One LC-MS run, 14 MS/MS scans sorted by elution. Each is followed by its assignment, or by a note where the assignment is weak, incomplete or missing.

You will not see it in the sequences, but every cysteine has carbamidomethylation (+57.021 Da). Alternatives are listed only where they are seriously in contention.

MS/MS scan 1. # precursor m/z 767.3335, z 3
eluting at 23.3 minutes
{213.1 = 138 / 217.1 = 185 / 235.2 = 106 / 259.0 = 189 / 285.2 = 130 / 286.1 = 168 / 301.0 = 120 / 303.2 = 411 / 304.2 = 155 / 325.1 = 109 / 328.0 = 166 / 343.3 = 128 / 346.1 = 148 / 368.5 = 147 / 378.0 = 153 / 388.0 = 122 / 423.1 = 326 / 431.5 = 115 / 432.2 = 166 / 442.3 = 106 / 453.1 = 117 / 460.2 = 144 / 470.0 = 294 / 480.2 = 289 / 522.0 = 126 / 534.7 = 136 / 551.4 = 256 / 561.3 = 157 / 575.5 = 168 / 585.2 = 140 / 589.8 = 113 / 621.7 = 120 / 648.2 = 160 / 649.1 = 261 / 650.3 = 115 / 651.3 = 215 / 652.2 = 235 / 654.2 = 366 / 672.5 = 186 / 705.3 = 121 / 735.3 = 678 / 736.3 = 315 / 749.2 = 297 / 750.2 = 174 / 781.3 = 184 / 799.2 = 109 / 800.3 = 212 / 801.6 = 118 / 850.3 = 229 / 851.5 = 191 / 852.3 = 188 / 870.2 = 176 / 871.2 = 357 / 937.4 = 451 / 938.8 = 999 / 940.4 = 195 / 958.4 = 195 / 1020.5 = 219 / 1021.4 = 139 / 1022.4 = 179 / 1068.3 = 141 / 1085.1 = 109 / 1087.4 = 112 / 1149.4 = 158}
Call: DGIHGATFASEEM(ox)SDSSEEKR as its M+1 isotope, 99%
PTMs: oxidation on M13; Chemical formula: C92H143N27O40S; Calculated mass: 2297.9706 Da
Matched peaks:
- 938.8: y17 2+
- 735.3: y6
- 937.4: y8
- 303.2: y2
- 423.1: b4
- 736.3: y6 iso1
- 480.2: b5
- 652.2: b7
- 850.3: y7
- 781.3: b8-H2O
- 870.2: b9 or b17 2+
- 286.1: b3 or y2-NH3
- 432.2: y3
- 648.2: y5
- 561.3: y4
- 534.7: b11-H2O 2+
- 285.2: y2-H2O

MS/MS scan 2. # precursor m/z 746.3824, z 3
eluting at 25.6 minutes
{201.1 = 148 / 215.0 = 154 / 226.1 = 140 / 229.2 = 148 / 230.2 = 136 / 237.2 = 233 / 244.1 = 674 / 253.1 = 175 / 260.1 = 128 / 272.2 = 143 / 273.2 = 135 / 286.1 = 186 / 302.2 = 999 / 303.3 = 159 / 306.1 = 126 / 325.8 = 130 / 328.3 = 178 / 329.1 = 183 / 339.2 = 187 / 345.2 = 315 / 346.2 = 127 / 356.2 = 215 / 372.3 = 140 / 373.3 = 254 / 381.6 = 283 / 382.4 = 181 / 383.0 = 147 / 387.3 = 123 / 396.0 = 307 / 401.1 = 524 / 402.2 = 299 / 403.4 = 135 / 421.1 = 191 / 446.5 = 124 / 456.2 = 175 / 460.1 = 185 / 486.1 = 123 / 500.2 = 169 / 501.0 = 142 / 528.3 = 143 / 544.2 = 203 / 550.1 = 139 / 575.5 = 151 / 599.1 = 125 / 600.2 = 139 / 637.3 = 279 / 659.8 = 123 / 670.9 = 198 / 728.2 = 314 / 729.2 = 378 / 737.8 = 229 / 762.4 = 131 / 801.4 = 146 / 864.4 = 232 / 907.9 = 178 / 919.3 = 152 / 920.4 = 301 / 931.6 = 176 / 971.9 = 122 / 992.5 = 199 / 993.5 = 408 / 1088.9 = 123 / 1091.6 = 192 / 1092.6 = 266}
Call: no confident match

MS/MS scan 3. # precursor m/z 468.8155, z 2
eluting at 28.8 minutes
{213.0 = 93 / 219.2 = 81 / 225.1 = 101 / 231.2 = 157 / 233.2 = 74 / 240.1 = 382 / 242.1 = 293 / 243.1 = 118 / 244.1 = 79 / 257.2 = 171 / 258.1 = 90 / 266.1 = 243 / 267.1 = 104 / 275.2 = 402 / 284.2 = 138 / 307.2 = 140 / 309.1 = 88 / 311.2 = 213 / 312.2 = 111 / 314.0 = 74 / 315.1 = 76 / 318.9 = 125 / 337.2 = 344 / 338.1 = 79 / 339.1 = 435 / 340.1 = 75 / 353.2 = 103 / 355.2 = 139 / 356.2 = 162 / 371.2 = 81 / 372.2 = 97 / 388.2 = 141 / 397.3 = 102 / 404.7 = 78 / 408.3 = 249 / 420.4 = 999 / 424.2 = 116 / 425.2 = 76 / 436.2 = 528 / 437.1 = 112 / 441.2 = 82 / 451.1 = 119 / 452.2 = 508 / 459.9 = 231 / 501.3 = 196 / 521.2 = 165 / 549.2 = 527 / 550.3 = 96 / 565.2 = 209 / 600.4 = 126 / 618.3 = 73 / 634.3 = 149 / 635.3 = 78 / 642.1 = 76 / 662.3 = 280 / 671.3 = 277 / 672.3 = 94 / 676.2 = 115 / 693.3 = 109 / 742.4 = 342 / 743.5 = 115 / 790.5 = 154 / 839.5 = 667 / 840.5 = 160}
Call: PPAAVLLKK, 99%
PTMs: none; Chemical formula: C45H81N11O10; Calculated mass: 935.6168 Da; Precursor mass error: -0.4 ppm
Matched peaks:
- 420.4: y8 2+
- 839.5: y8
- 436.2: b5
- 549.2: b6
- 275.2: y2
- 337.2: b4
- 742.4: y7
- 662.3: b7
- 671.3: y6
- 266.1: b3
- 459.9: parent-H2O 2+
- 501.3: y4
- 257.2: y2-H2O
- 840.5: y8 iso1
- 790.5: b8
- 388.2: y3
- 600.4: y5
- 743.5: y7 iso1
- 437.1: b5 iso1
- 550.3: b6 iso1
- 672.3: y6 iso1
- 371.2: y3-NH3

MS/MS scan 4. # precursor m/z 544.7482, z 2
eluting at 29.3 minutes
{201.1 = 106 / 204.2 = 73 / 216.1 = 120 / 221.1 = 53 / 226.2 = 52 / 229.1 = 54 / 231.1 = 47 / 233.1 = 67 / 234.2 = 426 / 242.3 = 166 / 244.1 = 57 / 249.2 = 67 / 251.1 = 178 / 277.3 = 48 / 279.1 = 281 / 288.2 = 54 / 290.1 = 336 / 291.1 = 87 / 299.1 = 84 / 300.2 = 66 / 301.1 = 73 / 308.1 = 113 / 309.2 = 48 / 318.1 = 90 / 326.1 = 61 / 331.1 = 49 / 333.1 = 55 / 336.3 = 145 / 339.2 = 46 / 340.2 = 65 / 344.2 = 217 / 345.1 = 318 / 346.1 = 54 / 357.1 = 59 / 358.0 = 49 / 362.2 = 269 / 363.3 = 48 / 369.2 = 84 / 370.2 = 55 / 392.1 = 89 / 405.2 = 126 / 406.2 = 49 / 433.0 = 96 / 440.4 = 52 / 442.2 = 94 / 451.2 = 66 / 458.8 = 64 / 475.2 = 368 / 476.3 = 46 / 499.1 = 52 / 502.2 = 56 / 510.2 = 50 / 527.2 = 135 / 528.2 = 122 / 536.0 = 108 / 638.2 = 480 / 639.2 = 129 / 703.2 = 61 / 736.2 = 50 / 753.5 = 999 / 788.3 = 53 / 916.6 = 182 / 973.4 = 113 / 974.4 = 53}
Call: N(deam)GYDYLQSK, 98%
PTMs: deamidation on N1; Chemical formula: C48H69N11O18; Calculated mass: 1087.4822 Da; Precursor mass error: -0.3 ppm
Matched peaks:
- 753.5: y6
- 638.2: y5
- 234.2: y2
- 475.2: y4
- 345.1: y3-NH3
- 362.2: y3
- 344.2: y3-H2O
- 916.6: y7
- 336.3: b3
- 639.2: y5 iso1
- 216.1: y2-H2O
- 973.4: y8
- 308.1: a3
- 536.0: parent-H2O 2+
- 433.0: b4-H2O
- 318.1: b3-H2O
- 451.2: b4
- 458.8: y7 2+
- 974.4: y8 iso1
- 363.3: y3 iso1
- 476.3: y4 iso1

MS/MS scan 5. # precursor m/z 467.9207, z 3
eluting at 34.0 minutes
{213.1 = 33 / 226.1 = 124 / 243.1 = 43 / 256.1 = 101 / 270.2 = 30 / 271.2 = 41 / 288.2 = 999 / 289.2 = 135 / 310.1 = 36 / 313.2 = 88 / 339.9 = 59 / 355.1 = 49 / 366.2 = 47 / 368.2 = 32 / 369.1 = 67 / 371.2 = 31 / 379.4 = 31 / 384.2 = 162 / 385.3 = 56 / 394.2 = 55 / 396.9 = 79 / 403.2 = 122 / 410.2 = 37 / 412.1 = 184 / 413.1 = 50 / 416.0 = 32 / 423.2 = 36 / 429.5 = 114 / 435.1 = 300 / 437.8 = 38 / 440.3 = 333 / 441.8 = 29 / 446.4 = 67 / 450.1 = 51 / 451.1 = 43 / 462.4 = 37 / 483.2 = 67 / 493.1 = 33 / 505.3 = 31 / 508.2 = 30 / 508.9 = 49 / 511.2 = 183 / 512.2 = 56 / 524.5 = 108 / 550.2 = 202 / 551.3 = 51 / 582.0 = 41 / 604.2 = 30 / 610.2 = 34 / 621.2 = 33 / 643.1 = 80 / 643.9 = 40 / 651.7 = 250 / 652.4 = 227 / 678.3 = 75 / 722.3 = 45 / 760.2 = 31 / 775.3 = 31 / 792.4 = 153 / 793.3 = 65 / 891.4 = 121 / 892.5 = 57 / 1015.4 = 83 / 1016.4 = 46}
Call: VGT(-h2o)DGVVNKFDIR, 80%; else VGTD(-h2o)GVVNKFDIR, 10%
Same sequence; the site is what is uncertain.
Matched peaks (top candidate):
- 288.2: y2
- 435.1: y12 3+
- 651.7: y12 2+
- 550.2: y4
- 412.1: b5
- 511.2: b6
- 384.2: a5
- 792.4: y6
- 403.2: y3
- 891.4: y7
- 524.5: y9 2+
- 256.1: b6 2+
- 678.3: y5
- 793.3: y6 iso1
- 892.5: y7 iso1
- 512.2: b6 iso1
- 394.2: b5-H2O
- 551.3: y4 iso1
- 413.1: b5 iso1
- 355.1: b4
- 610.2: b7
- 270.2: y2-H2O

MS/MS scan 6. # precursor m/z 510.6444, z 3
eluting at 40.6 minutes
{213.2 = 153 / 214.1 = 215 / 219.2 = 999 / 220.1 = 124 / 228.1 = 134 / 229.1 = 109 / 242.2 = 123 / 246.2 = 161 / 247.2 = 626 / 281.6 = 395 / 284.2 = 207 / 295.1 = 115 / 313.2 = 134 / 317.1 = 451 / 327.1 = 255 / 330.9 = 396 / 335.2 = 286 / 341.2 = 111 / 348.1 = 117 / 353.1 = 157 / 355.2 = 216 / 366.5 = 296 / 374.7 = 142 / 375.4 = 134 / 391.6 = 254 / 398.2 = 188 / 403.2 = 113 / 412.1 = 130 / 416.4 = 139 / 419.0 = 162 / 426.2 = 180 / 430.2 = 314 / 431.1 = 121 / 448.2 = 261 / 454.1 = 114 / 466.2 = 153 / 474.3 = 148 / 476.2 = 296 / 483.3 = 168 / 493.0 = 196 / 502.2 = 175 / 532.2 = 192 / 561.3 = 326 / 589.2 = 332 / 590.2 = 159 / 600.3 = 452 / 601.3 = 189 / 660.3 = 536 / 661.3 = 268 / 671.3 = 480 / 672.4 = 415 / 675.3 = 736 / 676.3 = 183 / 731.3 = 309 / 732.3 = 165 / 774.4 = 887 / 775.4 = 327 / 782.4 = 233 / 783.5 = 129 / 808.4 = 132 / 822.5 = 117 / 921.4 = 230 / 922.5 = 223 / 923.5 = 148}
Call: PLHAGLAAQAGLLAVK, 99%
PTMs: none; Chemical formula: C70H120N20O18; Calculated mass: 1528.9089 Da; Precursor mass error: +1.6 ppm
Matched peaks:
- 660.3: y14 2+ or b7
- 671.3: y7
- 600.3: y6
- 317.1: y3
- 330.9: b7 2+
- 589.2: b6
- 430.2: y4
- 731.3: b8
- 476.2: b5
- 601.3: y6 iso1
- 732.3: b8 iso1
- 246.2: y2
- 590.2: b6 iso1
- 228.1: y2-H2O
- 431.1: y4 iso1
- 348.1: b3
- 295.1: b6 2+

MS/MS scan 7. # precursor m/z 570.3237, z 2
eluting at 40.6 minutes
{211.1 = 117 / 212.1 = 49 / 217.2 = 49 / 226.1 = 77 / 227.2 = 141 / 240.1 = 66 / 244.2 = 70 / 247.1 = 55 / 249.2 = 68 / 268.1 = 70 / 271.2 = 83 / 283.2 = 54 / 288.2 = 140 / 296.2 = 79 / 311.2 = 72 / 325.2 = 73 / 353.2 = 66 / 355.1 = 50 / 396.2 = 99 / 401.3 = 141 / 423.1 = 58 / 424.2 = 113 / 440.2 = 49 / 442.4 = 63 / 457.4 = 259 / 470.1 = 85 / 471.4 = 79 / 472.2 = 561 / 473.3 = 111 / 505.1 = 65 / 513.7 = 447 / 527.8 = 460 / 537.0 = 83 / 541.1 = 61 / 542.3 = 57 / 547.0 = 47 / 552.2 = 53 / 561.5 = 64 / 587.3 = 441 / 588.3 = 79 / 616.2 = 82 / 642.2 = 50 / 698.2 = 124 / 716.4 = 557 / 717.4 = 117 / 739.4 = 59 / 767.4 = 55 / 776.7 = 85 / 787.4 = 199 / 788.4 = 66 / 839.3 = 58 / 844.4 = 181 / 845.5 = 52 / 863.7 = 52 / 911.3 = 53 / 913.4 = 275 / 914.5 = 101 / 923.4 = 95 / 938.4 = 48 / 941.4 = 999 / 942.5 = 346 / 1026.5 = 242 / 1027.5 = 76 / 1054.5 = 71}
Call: LLS(-h2o)GAEDALLR, 90%
PTMs: dehydration on S3; Chemical formula: C50H86N14O16; Calculated mass: 1138.6346 Da; Precursor mass error: -1.6 ppm
Matched peaks:
- 472.2: y4
- 716.4: y6
- 513.7: y10 2+
- 587.3: y5
- 913.4: y9
- 457.4: y9 2+
- 1026.5: y10
- 787.4: y7
- 844.4: y8
- 401.3: y3
- 227.2: b2
- 288.2: y2
- 717.4: y6 iso1
- 424.2: b5
- 473.3: y4 iso1
- 914.5: y9 iso1
- 396.2: a5
- 271.2: y2-NH3
- 296.2: b3
- 588.3: y5 iso1
- 1027.5: y10 iso1
- 325.2: a4
- 268.1: a3
- 788.4: y7 iso1
- 353.2: b4
- 739.4: b8
- 845.5: y8 iso1

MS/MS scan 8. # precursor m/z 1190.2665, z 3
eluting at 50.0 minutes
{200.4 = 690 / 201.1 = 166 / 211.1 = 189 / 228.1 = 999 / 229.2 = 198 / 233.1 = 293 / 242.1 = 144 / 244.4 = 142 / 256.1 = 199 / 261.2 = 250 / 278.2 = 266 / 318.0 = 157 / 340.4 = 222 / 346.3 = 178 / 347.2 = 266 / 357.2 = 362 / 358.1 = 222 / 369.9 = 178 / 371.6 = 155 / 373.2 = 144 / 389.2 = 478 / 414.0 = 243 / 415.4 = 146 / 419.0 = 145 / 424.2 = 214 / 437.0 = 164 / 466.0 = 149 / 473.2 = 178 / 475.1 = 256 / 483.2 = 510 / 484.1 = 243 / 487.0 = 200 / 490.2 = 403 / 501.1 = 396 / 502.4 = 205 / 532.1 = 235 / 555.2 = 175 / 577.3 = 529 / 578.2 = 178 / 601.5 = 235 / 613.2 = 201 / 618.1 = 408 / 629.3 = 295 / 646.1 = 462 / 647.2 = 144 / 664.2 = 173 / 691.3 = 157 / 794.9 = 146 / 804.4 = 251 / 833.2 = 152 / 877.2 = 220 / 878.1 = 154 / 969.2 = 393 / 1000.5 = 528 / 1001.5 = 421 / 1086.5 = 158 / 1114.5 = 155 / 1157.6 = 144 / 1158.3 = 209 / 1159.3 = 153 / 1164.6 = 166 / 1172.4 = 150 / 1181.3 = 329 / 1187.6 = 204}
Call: NIEGSYPYQTTGNDILTLKEESNPVNLSTLEK as its M+1 isotope, 85%; else something unlisted, 15%
PTMs: none; Chemical formula: C155H247N39O57; Calculated mass: 3566.7628 Da
Matched peaks:
- 228.1: b2
- 577.3: y5
- 1000.5: y9
- 483.2: b5-H2O
- 389.2: y3
- 1001.5: y9 iso1
- 490.2: y4
- 501.1: b5
- 357.2: b3
- 804.4: y7
- 601.5: y11 2+ or y16 3+
- 211.1: b2-NH3
- 578.2: y5 iso1
- 473.2: y4-NH3 or a5
- 664.2: b6
- 1114.5: y10
- 1157.6: y21 2+

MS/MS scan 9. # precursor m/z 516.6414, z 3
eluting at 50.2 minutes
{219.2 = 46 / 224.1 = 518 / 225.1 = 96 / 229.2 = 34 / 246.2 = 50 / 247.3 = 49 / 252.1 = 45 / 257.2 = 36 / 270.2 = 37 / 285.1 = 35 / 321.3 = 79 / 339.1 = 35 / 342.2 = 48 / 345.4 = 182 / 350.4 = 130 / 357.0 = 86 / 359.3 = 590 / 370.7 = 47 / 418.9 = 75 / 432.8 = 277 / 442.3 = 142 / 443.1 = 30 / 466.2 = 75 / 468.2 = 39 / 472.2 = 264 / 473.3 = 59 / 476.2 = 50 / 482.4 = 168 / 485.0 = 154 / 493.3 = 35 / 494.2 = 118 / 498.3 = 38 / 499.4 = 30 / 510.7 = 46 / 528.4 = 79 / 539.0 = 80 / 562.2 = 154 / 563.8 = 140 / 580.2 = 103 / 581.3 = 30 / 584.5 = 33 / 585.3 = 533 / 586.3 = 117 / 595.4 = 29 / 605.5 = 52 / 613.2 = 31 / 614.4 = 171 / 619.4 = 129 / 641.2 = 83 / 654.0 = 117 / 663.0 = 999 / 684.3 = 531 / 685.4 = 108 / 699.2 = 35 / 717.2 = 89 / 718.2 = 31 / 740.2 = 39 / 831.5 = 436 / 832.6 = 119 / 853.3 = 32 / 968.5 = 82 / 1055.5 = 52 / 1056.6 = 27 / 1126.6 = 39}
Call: QLPT(-h2o)ASHFVLILAR, 85%; else something unlisted, 15%
PTMs: dehydration on T4; Chemical formula: C73H118N20O17; Calculated mass: 1546.8984 Da; Precursor mass error: +2.6 ppm
Matched peaks:
- 359.3: b7 2+
- 585.3: y5
- 684.3: y6
- 224.1: b2-H2O
- 831.5: y7
- 432.8: b8 2+
- 472.2: y4
- 482.4: b9 2+
- 562.2: b6-H2O
- 485.0: y8 2+
- 563.8: y10 2+
- 350.4: b7-H2O 2+
- 832.6: y7 iso1
- 586.3: y5 iso1
- 654.0: y12 2+
- 685.4: y6 iso1
- 580.2: b6
- 717.2: b7
- 968.5: y8
- 528.4: y9 2+
- 473.3: y4 iso1
- 1055.5: y9
- 605.5: y11 2+
- 246.2: y2
- 342.2: y3-NH3
- 1126.6: y10
- 493.3: b5
- 339.1: b3
- 699.2: b7-H2O
- 718.2: b7 iso1
- 581.3: b6 iso1
- 595.4: b11 2+
- 1056.6: y9 iso1

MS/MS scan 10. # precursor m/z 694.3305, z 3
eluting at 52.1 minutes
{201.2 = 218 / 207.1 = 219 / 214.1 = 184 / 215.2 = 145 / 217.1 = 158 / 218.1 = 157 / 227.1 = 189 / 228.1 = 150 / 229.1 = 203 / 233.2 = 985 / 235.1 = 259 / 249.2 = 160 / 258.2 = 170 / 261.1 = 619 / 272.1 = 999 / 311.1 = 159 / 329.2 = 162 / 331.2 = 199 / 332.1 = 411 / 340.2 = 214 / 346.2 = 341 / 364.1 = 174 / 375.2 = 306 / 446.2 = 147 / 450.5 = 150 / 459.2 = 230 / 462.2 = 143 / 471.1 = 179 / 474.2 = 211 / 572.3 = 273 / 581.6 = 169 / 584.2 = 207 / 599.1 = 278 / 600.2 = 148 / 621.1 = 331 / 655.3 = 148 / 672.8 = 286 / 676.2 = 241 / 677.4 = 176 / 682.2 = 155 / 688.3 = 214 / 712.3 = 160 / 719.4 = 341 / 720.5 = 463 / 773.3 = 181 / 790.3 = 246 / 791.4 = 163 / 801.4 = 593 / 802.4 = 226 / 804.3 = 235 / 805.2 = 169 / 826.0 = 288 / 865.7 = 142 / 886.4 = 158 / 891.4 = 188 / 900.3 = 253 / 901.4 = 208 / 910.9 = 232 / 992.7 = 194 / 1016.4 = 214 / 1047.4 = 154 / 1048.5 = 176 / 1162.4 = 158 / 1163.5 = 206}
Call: M(ox)LNVSEDIDFVSDHMLAK as its M+1 isotope, 99%
PTMs: oxidation on M1; Chemical formula: C89H142N22O31S2; Calculated mass: 2078.9653 Da
Matched peaks:
- 233.2: a2
- 261.1: b2
- 801.4: y7
- 375.2: b3
- 910.9: y16 2+
- 802.4: y7 iso1
- 201.2: y2-NH3
- 688.3: parent-H2O 3+
- 474.2: b4
- 331.2: y3
- 1162.4: y10 or b10-H2O
- 218.1: y2
- 462.2: y4

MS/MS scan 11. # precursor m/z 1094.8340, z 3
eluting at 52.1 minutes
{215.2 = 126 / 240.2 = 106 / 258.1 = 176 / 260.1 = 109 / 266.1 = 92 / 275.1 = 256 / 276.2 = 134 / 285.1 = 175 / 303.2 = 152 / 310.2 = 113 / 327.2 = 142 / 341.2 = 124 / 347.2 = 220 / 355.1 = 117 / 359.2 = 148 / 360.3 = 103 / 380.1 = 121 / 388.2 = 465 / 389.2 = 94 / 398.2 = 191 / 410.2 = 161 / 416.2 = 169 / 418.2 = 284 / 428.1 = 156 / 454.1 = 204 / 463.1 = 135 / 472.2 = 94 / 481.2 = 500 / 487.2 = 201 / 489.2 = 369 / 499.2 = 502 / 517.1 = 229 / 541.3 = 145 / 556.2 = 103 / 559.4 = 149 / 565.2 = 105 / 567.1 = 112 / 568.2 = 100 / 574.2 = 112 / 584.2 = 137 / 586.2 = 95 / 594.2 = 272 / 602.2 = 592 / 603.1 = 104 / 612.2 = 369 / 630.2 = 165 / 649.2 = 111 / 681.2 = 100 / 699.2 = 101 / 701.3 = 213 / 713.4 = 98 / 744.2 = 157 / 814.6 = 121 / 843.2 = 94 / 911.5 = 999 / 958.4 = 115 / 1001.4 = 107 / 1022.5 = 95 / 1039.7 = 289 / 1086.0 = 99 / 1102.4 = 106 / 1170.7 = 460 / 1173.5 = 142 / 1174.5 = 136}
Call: CNIVSPGSTETDM(ox)QWSLWADENGAEQVIK as its M+1 isotope, 85%; else something unlisted, 15%
PTMs: oxidation on M13; Chemical formula: C139H213N37O51S2; Calculated mass: 3280.4653 Da
Matched peaks:
- 388.2: b3
- 275.1: b2
- 487.2: b4 or y4
- 359.2: y3
- 1173.5: y11
- 574.2: b5
- 260.1: y2
- 1102.4: y10
- 556.2: b5-H2O
- 389.2: b3 iso1

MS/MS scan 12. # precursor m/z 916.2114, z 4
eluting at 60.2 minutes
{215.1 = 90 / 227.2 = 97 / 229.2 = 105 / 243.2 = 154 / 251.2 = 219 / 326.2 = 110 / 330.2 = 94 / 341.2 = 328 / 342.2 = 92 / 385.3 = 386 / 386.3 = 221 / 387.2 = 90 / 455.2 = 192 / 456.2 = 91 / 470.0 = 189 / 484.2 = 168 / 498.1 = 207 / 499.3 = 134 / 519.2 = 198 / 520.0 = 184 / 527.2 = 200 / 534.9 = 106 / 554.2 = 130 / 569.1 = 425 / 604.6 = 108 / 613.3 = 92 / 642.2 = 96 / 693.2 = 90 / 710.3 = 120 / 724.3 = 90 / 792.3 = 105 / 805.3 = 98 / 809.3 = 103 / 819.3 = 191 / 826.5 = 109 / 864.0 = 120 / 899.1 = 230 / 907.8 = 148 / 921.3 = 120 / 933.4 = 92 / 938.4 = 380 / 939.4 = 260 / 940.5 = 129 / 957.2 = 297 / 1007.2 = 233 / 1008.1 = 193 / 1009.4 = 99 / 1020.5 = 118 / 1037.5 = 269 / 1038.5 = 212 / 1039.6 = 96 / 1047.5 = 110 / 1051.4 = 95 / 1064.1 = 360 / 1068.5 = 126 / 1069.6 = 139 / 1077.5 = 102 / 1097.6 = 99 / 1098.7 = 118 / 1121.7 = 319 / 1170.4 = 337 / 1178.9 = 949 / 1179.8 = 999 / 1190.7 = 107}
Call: AALNNPEVEVVAVNDLTDAN(deam)MLAHLLQYDSVHGK, 55%; else AALNNPEVEVVAVNDLTDANMLAHLLQ(deam)YDSVHGK, 30%; else something unlisted, 15%
Same sequence; the site is what is uncertain.
Matched peaks (top candidate):
- 1178.9: y21 2+
- 938.4: b9
- 1064.1: y19 2+
- 341.2: y3
- 1121.7: y20 2+
- 957.2: y17 2+
- 1037.5: b10
- 939.4: b9 iso1
- 1038.5: b10 iso1
- 527.2: y5
- 819.3: y22 3+
- 484.2: b5
- 710.3: b7
- 864.0: y15 2+
- 1020.5: b10-NH3
- 792.3: b8-NH3
- 809.3: b8
- 805.3: y7
- 642.2: y6
- 933.4: y8
- 693.2: b7-NH3

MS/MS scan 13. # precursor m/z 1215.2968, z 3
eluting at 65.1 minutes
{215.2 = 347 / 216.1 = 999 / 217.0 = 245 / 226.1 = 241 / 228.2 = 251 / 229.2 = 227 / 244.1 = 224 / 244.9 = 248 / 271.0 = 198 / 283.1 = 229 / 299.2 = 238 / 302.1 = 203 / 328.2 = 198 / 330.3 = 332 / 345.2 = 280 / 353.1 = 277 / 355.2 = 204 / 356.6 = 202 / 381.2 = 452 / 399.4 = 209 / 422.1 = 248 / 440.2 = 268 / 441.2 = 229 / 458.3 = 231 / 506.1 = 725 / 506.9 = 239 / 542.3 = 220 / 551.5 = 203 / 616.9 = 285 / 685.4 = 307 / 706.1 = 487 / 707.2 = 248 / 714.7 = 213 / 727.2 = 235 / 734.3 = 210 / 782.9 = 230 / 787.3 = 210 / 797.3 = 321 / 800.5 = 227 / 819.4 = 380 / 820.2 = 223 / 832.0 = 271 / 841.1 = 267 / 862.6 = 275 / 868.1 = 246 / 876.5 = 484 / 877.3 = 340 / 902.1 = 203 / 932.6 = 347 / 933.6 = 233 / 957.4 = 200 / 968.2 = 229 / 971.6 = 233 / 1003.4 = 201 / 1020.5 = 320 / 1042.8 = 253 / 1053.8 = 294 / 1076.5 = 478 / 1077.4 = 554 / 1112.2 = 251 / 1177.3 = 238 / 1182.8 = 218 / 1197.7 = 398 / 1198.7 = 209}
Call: EISKPIEGKESIAQVAAISAADEEVGSLIAEAMER as its M+2 isotope, 90%
PTMs: none; Chemical formula: C155H261N41O57S; Calculated mass: 3640.8506 Da
Matched peaks:
- 506.1: y4
- 706.1: y6
- 876.5: b17 2+
- 1076.5: y10
- 819.4: y7
- 215.2: a2
- 932.6: y8
- 330.3: b3
- 797.3: b7
- 440.2: b4-H2O
- 841.1: b16 2+
- 707.2: y6 iso1
- 933.6: y8 iso1
- 458.3: b4
- 399.4: b7 2+
- 302.1: a3

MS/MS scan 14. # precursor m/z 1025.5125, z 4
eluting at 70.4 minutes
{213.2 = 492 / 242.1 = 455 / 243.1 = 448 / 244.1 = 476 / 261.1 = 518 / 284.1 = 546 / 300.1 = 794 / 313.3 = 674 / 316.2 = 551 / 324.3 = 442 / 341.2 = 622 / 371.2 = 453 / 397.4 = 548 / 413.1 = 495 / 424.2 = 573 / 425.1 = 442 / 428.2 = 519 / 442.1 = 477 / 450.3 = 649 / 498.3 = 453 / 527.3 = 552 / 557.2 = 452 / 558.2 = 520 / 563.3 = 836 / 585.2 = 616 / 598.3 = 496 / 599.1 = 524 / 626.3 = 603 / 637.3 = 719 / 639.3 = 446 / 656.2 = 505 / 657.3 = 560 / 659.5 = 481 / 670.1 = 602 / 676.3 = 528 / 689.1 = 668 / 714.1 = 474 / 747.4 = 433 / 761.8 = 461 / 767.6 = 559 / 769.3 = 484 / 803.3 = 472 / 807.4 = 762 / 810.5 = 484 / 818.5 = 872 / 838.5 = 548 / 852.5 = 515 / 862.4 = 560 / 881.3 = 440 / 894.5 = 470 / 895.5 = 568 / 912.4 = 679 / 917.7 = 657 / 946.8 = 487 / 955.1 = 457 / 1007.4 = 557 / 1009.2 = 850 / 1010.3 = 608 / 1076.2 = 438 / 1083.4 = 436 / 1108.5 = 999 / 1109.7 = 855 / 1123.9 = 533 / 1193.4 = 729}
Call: VALYNQNGSTAGDIELNASVFGIEPNESVVFDAILM(ox)QR as its M+1 isotope, 70%; else VALYNQN(deam)GSTAGDIELNASVFGIEPNESVVFDAILM(ox)QR, 10%; else VALYNQNGSTAGDIELNASVFGIEPN(deam)ESVVFDAILM(ox)QR, 5%; else something unlisted, 15%
Either deamidation, or the instrument picked a heavier isotope.
Matched peaks (top candidate):
- 1108.5: y9
- 563.3: y4
- 450.3: y3
- 862.4: y7
- 284.1: b3
- 676.3: y5
- 803.3: b7
- 1083.4: b21 2+
- 747.4: y6

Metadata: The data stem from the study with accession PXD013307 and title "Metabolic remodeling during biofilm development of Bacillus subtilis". Sample origin: Bacillus subtilis subsp. subtilis NCIB 3610 = ATCC 6051 = DSM 10. Cell pellets lysed in 6 M guanidine HCl with heating, methanol precipitation, reduction/alkylation (TCEP/CAA) in urea, overnight trypsin digestion, Strata-X desalting; peptides analysed by nanoLC-MS/MS on Orbitrap instruments. The sample: strain: NCIB 3610; material: pellicle biofilm cells; time: 28 h. Digestion: trypsin. Ions fragmented via HCD. Expect fragment mass errors of up to 0.5 m/z.